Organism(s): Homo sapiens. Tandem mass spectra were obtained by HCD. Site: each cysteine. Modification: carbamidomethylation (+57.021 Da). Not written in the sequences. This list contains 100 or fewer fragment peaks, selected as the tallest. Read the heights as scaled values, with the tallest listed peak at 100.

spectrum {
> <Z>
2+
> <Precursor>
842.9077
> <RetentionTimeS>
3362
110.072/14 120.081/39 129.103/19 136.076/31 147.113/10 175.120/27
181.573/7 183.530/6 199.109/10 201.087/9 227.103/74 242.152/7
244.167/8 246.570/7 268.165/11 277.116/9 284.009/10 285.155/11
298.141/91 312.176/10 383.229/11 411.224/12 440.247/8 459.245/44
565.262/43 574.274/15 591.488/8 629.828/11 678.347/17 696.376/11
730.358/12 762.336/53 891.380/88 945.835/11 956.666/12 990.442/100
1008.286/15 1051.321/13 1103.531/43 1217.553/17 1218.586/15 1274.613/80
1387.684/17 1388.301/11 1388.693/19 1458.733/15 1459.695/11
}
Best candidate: PEALGNLVEGMDFHR
Conf.: confident
Modified residues: none | Molecular formula: C73H113N21O23S | Mass error: -1.8 ppm | Share of listed intensity explained: 76% | Bond coverage: 11 of 14 | Measured neutral mass: 1683.801 Da
Ions assigned: 110.072 Imm-H, 120.081 Imm-F, 175.120 y1, 199.109 a2, 201.087 internal EA, 227.103 b2, 242.152 internal ALG, 285.155 internal LGN, 298.141 b3, 312.176 y2, 383.229 a4, 411.224 b4, 459.245 y3, 565.262 b6-NH3, 574.274 y4, 678.347 b7-NH3, 762.336 y6, 891.380 y7, 990.442 y8, 1103.531 y9, 1274.613 y11, 1387.684 y12, 1388.693 y12 isotope, 1458.733 y13